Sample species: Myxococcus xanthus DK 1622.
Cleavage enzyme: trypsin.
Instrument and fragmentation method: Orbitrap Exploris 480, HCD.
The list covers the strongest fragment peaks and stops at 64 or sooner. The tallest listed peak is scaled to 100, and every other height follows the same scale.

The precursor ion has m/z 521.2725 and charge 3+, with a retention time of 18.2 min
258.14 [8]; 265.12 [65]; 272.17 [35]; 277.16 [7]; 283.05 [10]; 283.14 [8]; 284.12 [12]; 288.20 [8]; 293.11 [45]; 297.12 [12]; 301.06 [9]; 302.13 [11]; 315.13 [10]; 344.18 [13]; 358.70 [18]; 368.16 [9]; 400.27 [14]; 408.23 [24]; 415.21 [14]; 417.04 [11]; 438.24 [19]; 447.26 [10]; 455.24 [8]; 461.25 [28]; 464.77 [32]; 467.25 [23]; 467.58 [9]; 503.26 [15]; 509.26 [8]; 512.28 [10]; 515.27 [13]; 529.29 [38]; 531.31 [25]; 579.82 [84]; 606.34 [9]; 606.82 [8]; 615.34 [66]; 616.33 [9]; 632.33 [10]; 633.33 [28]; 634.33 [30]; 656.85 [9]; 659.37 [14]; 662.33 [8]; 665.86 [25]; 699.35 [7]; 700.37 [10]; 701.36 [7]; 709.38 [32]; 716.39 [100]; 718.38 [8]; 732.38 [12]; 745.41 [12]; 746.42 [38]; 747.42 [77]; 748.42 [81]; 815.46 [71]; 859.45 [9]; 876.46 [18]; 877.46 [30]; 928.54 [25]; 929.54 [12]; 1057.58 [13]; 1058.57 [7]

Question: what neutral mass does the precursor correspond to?
1560.796 Da, which is the difference m/z − 1.00728 multiplied by 3.

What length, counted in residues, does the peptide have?
Peptide length = 15 residues.

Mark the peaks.
272.17: y2 +PR; 400.27: y3 +K; 531.31: y4 +M; 659.37: y5 +Q; 716.39: y6 +G; 358.70: y6++; 815.46: y7 +V; 408.23: y7++; 928.54: y8 +I; 464.77: y8++; 1057.58: y9 +E; 529.29: y9++; 579.82: y10++ +T; 615.34: y11++ +A; 665.86: y12++ +T; 709.38: y13++ +S; 606.82: y11-NH3++; 700.37: y13-H2O++; 315.13: b4-H2O; 515.27: prec-H2O+++; 284.12: int(ATE-H2O); 302.13: int(ATE); 344.18: int(TEI)

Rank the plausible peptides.
GSSTATEIVGQMKPR
Confidence: 0.99
Other candidates: none

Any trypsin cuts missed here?
No, none.

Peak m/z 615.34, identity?
Assignment for m/z 615.34: y11++, i.e. the last 11 residues (ATEIVGQMKPR), charge 2+.

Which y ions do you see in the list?
y2, y3, y4, y5, y6, y7, y8, y9, y10, y11, y12 and y13.

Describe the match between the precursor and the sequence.
The error is +1.7 ppm relative to the theoretical m/z of 521.2716.